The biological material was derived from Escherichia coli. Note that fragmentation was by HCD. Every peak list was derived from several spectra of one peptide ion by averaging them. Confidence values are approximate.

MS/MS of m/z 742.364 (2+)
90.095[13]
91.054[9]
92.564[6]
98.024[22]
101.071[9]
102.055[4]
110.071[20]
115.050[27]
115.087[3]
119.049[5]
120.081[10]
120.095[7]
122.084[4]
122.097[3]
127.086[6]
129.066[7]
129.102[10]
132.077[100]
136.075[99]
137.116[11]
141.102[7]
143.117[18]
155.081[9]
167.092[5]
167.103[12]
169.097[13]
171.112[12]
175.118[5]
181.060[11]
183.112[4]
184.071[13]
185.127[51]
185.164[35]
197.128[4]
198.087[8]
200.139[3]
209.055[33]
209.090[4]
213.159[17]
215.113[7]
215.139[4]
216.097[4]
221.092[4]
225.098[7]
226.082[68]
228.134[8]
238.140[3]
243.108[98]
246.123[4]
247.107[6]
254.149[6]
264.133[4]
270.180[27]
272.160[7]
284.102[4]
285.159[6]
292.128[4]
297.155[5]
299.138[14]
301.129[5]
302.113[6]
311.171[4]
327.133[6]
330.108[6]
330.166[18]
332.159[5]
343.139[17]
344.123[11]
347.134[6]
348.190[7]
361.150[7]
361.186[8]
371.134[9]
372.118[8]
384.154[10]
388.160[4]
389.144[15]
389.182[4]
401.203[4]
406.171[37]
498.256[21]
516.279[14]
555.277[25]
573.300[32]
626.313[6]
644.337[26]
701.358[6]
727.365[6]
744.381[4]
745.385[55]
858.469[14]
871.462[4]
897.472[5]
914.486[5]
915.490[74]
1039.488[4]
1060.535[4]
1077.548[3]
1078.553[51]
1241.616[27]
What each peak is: 185.127 y1 +R[+10.0083] | 348.190 y2 +Y | 516.279 y4 +PA | 573.300 y5 +G | 644.337 y6 +A | 745.385 y7 +T | 858.469 y8 +I | 915.490 y9 +G | 1078.553 y10 +Y | 1241.616 y11 +Y | 243.108 b2 +NQ | 406.171 b3 +Y | 897.472 y9-18 | 1060.535 y10-18 | 225.098 b2-18 | 226.082 b2-17 | 388.160 b3-18 | 389.144 b3-17 | 215.113 a2 | 127.086 internal-GP-28 | 129.066 internal-AG | 141.102 internal-PA-28 | 143.117 internal-GI-28 | 155.081 internal-GP | 169.097 internal-PA | 171.112 internal-GI | 197.128 internal-IT-18 | 215.139 internal-IT | 221.092 internal-YG | 254.149 internal-GIT-18 | 264.133 internal-QY-28 | 272.160 internal-GIT | 292.128 internal-QY | 297.155 internal-AGPA | 299.138 internal-YY-28 | 327.133 internal-YY | 332.159 internal-PAY | 384.154 internal-YYG | 389.182 internal-GPAY | 101.071 Imm-Q | 136.075 Imm-Y
Plausible peptides:
#1 NQYYGITAGPAYR[+10.0083] - 0.99
Bond coverage: 10 of 12; Protein match: Outer membrane protein X (ompX, P0A917); Location: 83-95; Organism: Escherichia coli; Order taken from the database: N1-Q2, P10-A11